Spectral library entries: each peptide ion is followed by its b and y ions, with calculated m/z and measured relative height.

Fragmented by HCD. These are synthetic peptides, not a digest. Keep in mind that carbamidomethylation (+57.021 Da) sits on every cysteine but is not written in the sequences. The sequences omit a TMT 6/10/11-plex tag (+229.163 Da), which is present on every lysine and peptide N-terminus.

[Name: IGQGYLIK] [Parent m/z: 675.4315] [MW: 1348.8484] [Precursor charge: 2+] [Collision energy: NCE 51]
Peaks
343.254=900 [b1]
376.276=940 [y1]
400.276=790 [b2]
489.360=340 [y2]
528.334=820 [b3]
585.356=1000 [b4]
602.444=140 [y3]
748.419=380 [b5]
822.529=30 [y5]
861.503=60 [b6]

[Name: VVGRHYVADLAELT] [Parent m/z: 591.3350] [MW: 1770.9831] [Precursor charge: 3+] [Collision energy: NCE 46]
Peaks
120.066=90 [y1]
233.150=30 [y2]
321.218=20 [b4²⁺]
329.239=50 [b1]
389.748=40 [b5²⁺]
428.307=20 [b2]
471.280=80 [b6²⁺]
485.328=10 [b3]
520.814=70 [b7²⁺]
556.332=70 [b8²⁺]
613.846=1000 [b9²⁺]
641.430=20 [b4]
670.388=100 [b10²⁺]
705.906=40 [b11²⁺]
1226.684=20 [b9]

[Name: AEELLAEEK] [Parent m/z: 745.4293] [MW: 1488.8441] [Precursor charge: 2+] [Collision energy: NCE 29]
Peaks
301.207=380 [b1]
376.276=720 [y1]
430.250=480 [b2]
505.318=620 [y2]
559.292=680 [b3]
634.361=490 [y3]
672.377=770 [b4]
705.398=1000 [y4]
785.461=900 [b5]
818.482=650 [y5]
856.498=460 [b6]
931.566=410 [y6]
985.540=480 [b7]
1060.609=270 [y7]
1114.583=390 [b8]
1189.651=260 [y8]